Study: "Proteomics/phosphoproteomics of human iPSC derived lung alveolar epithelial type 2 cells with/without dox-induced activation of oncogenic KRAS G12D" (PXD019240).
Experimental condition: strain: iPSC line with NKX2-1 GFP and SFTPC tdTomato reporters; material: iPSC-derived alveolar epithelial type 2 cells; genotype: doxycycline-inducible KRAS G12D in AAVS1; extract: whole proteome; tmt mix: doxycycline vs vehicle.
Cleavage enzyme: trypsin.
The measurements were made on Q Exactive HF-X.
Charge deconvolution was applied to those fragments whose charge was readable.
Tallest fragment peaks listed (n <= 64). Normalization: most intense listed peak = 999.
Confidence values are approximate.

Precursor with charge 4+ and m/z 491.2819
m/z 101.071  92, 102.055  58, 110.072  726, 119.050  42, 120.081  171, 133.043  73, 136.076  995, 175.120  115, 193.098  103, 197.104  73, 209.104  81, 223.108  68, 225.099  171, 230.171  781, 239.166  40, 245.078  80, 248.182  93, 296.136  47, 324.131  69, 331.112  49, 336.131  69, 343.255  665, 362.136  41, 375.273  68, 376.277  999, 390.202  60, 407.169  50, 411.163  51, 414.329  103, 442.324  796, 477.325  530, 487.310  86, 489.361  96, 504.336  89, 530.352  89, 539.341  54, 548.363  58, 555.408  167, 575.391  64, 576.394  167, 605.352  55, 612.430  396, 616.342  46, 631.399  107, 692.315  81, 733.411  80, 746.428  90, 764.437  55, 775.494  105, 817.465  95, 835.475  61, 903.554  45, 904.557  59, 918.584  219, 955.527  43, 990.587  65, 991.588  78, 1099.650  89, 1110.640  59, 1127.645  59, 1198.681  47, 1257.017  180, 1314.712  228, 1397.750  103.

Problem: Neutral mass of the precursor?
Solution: The expression (m/z − 1.00728) × 4 evaluates to 1961.098 Da.

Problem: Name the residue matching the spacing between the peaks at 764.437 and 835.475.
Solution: Between the peaks lies a gap of 71.038, matching alanine (A), for which the residue mass is 71.037.

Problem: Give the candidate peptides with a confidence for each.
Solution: [TMT6plex]-IVIGYQSHADTATK[TMT6plex] (99%)

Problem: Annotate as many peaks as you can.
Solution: [(376.277, "y1"), (136.076, "imm Y"), (442.324, "b2"), (230.171, "tag ion"), (110.072, "imm H"), (343.255, "b1"), (477.325, "y2"), (612.430, "b4"), (225.099, "internal SH"), (555.408, "b3"), (631.399, "y4-18"), (775.494, "b5"), (414.329, "a2"), (817.465, "y6-18"), (101.071, "imm Q"), (746.428, "y5-18"), (530.352, "y3-18"), (1099.650, "a8"), (209.104, "internal HA"), (991.588, "b7 13C"), (197.104, "internal SH-28"), (324.131, "internal HAD"), (990.587, "b7"), (835.475, "y6"), (1127.645, "b8"), (548.363, "y3"), (764.437, "y5"), (411.163, "internal SHAD"), (296.136, "internal SHA"), (1198.681, "b9"), (903.554, "b6"), (239.166, "y2^2")]

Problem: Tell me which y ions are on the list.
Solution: y1, y2, y3, y5 and y6.

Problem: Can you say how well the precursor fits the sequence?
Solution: Expected m/z 491.2820; deviation -0.1 ppm.

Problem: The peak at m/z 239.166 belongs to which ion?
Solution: Peak at m/z 239.166, assigned y2^2: the last 2 residues (TK), charge 2+.